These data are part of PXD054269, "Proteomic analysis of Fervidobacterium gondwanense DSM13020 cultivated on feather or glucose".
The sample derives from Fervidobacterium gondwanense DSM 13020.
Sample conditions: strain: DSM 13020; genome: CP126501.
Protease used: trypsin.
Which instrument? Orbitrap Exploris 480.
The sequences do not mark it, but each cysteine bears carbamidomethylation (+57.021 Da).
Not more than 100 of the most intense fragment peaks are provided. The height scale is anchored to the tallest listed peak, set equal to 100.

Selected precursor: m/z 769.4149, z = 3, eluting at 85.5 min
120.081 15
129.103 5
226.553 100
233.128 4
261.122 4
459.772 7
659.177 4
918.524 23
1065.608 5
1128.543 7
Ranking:
#1 IKEVAQTDENLFPYVLEAVK - tentative
Annotation: [(120.081, "imm F"), (129.103, "y1-H2O"), (459.772, "y8²⁺"), (918.524, "y8"), (1065.608, "y9"), (1128.543, "b10")]